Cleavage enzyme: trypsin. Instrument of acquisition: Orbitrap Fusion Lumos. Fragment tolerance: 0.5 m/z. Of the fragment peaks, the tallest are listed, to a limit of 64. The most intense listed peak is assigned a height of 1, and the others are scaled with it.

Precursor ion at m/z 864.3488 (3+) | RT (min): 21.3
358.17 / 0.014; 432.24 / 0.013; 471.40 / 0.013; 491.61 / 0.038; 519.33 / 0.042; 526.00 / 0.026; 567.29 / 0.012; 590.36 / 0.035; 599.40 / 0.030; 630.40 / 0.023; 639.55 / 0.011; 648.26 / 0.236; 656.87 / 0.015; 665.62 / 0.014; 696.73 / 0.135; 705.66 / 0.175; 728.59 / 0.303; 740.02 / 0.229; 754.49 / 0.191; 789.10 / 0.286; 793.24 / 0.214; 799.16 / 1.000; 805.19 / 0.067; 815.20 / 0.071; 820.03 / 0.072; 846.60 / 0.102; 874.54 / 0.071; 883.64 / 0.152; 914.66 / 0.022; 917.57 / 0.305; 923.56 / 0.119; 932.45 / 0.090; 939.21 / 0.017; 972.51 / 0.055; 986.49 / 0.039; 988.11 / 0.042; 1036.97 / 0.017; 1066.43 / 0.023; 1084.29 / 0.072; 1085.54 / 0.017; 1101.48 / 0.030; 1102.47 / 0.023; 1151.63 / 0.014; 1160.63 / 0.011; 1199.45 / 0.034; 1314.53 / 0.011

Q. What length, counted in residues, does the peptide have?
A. It contains 20 residues.

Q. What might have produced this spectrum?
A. (tmt)-QLGAEPRS(ph)EDDS(ph)PGDESC(cam)PR 99%

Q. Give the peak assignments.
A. y8 = 917.57, b5 = 728.59, b12-H3PO4^2 = 789.10, y5 = 648.26, b11^2 = 754.49, b11-H3PO4^2 = 705.66, y15-H3PO4^2 or y14^2 = 883.64, b10^2 = 696.73, b15-H3PO4^2 or y15-H2O^2 = 923.56, y15^2 = 932.45, y9 = 1084.29, b15^2 = 972.51, y4 = 519.33, y9-H3PO4 = 986.49, b7^2 = 491.61, b9-H3PO4^2 = 590.36, y10 = 1199.45, b4 = 599.40, y10-H3PO4 = 1101.48, b8-H3PO4^2 = 526.00, y9-H2O = 1066.43, y10-H3PO4+i = 1102.47, y3 = 432.24, y11 = 1314.53

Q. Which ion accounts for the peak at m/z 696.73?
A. The ion b10^2 gives the peak at m/z 696.73; it corresponds to the first 10 residues (QLGAEPRSED), charge 2+.